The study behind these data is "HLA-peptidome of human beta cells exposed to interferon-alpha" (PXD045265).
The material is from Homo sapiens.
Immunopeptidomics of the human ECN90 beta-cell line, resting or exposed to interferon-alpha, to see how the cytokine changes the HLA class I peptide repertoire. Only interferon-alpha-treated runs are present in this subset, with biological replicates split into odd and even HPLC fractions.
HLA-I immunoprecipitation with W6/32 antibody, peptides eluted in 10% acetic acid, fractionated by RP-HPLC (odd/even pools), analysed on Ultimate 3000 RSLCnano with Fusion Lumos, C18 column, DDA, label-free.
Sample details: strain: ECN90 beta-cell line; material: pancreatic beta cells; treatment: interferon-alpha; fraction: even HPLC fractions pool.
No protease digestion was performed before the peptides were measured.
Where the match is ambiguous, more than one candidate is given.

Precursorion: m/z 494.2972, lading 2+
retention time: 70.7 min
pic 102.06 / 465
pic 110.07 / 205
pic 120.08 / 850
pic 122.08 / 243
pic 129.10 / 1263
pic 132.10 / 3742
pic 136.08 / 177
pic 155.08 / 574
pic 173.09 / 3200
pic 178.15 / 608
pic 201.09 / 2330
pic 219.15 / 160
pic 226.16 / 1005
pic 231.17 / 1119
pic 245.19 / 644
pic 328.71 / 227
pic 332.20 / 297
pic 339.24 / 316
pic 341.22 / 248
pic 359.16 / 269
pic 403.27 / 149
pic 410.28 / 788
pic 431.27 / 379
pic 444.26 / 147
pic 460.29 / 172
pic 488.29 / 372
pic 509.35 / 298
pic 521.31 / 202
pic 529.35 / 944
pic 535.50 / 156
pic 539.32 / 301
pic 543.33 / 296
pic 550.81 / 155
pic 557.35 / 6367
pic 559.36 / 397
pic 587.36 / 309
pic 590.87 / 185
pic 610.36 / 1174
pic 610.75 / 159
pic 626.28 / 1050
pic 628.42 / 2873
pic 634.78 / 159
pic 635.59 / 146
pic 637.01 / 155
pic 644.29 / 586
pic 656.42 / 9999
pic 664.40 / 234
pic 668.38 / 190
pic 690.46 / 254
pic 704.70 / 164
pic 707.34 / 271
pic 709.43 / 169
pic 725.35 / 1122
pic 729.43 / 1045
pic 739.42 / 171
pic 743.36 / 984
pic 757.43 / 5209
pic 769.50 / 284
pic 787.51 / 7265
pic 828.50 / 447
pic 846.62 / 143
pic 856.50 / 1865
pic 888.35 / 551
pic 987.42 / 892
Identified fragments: y1 +I 132.10; y2 +V 231.17; y6 690.46; y7 +P 787.51; b2 +AE 201.09; b5 +PKL 539.32; b6 +A 610.36; b7 +F 757.43; b8 +V 856.50; y4-H2O 431.27; b5-H2O 521.31; b7-H2O 739.42; a2 173.09; a7 729.43; a8 828.50; internal-PK 226.16; internal-LAF 332.20; internal-PKL 339.24; internal-PKLA 410.28; internal-KLAF 460.29; internal-PKLAF 557.35; internal-PKLAFV 656.42; E immonium 102.06; F immonium 120.08
Putative peptide: AEPKLAFVI
Reliability: very high, 99%
Formula: C48H78N10O12 | Theoretical neutral mass: 986.5801 Da | Precursor mass error: -0.2 ppm | Intensity explained: 73% | Cleavages seen: 6 of 8 | Protein match: Large ribosomal subunit protein uL30 (RPL7, P18124) | Protein positions: 85-93 | Protein's organism: Homo sapiens | Measured neutral mass: 986.580 Da